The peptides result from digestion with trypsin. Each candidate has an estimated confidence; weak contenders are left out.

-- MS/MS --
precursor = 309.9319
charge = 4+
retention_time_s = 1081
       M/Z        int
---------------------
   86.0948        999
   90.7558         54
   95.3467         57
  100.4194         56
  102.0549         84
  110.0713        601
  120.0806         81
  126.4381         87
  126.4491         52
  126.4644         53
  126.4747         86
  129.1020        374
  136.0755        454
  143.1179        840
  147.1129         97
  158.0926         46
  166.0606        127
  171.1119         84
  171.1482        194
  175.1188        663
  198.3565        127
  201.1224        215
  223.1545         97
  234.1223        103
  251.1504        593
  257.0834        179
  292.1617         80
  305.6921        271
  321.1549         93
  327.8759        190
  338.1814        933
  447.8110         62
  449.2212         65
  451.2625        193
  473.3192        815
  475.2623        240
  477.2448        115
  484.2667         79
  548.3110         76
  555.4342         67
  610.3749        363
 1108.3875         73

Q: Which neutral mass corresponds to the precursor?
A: Subtract 1.00728 from the m/z and multiply the result by 4: 1235.698 Da.

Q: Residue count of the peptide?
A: A total of 11 residues.

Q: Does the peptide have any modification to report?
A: No, nothing to report.

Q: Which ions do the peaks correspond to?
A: 175.1188 y(1), 473.3192 y(4), 610.3749 y(5), 305.6921 y(5)++, 484.2667 y(8)++, 171.1119 b(2), 158.0926 y(1)-NH3, 475.2623 y(8)-H2O++, 143.1179 a(2), 223.1545 internal-LH-CO, 251.1504 internal-LH, 86.0948 imm L/I, 102.0549 imm E, 110.0713 imm H

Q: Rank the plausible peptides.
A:
1) AVVEDLHGLKR - 0.99

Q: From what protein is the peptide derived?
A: BRO1 domain-containing protein (SMACR_07501, A0A8S8ZFF9), residues 291 to 301.